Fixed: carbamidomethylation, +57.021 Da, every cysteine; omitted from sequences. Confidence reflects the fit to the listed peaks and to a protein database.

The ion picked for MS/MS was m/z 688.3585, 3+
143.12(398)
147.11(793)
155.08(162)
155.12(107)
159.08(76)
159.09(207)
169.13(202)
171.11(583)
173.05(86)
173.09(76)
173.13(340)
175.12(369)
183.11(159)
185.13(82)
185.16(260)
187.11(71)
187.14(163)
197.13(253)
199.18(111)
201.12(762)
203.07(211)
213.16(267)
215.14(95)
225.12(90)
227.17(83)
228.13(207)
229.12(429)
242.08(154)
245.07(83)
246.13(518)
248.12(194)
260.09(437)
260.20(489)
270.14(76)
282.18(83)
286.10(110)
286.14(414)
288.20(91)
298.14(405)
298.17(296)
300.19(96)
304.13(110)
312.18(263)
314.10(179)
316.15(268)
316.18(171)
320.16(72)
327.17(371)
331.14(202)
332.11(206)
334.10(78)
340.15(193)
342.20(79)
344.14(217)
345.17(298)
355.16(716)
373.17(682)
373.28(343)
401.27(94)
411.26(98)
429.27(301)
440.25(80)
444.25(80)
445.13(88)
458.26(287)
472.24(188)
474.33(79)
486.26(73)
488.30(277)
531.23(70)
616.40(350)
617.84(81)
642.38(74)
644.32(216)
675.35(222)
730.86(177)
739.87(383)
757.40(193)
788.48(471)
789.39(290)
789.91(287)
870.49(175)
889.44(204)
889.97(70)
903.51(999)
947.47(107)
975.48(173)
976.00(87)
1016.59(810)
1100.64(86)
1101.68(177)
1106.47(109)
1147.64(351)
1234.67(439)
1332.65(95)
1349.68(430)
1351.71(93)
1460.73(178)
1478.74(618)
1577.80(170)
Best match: IGDSLVEDSMIDTAKDLLK 99%
Chemical formula: C88H151N21O33S | Matched intensity: 68% | Source protein: Phosphoglycerate kinase (PTTT1_LOCUS21198, A0A8J9S5R0) | Residues: 265-283 | Stretches of unproven order: T13-A14
What each peak is: 143.12 [a2]; 147.11 [y1]; 155.08 [int. TA-18]; 171.11 [b2]; 173.05 [int. GD]; 173.09 [int. TA]; 173.13 [int. SL-28]; 183.11 [int. SL-18]; 185.16 [int. LV-28]; 187.14 [y3^2+]; 199.18 [int. LL-28]; 201.12 [int. SL]; 203.07 [int. DS]; 213.16 [int. LV]; 227.17 [int. LL]; 229.12 [int. VE]; 242.08 [int. GDS-18]; 245.07 [int. ED]; 260.09 [int. GDS]; 260.20 [y2]; 286.14 [b3]; 298.14 [int. DSL-18]; 300.19 [y5-17^2+]; 314.10 [int. EDS-18]; 316.15 [int. DSL]; 332.11 [int. EDS]; 334.10 [int. DSM]; 342.20 [int. LVE]; 344.14 [int. VED]; 345.17 [a4]; 355.16 [b4-18]; 373.17 [b4]; 373.28 [y3]; 458.26 [a5]; 486.26 [b5]; 488.30 [y4]; 616.40 [y5]; 617.84 [y11^2+]; 675.35 [y12^2+]; 730.86 [y13-18^2+]; 739.87 [y13^2+]; 788.48 [y7]; 903.51 [y8]; 975.48 [y18^2+]; 1016.59 [y9]; 1147.64 [y10]; 1234.67 [y11]; 1332.65 [y12-17]; 1349.68 [y12]; 1460.73 [y13-18]; 1478.74 [y13]; 1577.80 [y14]

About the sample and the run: Origin (species): Phaeodactylum tricornutum. Conditions of this sample: material: cells. The protease used was trypsin. Spectrometer: Q Exactive Plus.